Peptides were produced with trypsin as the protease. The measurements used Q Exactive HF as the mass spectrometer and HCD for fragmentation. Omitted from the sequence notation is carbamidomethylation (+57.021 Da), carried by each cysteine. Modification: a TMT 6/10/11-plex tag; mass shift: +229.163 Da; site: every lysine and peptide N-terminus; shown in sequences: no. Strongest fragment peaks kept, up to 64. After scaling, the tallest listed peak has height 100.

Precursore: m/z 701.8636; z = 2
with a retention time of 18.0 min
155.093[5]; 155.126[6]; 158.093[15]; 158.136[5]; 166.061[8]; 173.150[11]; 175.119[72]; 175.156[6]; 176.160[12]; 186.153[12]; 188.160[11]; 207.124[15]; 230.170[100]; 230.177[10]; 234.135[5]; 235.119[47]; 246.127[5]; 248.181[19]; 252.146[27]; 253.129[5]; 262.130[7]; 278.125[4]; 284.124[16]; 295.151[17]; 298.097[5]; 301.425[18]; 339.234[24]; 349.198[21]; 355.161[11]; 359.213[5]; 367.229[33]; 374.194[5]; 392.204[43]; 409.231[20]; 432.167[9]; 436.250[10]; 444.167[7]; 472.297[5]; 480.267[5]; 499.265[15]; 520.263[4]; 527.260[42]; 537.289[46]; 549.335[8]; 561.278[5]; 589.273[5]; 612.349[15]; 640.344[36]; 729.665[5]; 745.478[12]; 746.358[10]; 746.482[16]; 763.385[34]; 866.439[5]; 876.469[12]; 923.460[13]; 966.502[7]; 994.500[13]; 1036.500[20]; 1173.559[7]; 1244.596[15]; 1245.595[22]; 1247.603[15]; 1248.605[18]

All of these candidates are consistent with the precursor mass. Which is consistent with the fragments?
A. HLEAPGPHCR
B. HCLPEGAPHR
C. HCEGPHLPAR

Result: B, HCLPEGAPHR.

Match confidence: near certain
Fragment annotation: cleaved tag (230.170); y1 (175.119); PH internal (235.119); y5 (537.289); y3-NH3 (392.204); b2 (527.260); b3 (640.344); y7 (763.385); b1 (367.229); a1 (339.234); y3 (409.231); y9 (1036.500); y2-NH3 (295.151); PEG internal (284.124); y1-NH3 (158.093); a2 (499.265); a3 (612.349); PH-CO internal (207.124); b7 (994.500); b6 (923.460); y8 (876.469); PEGA internal (355.161); y7-NH3 (746.358); a7 (966.502); PEGAPH internal (589.273); y4 (480.267); b5 (866.439); y5-NH3 (520.263)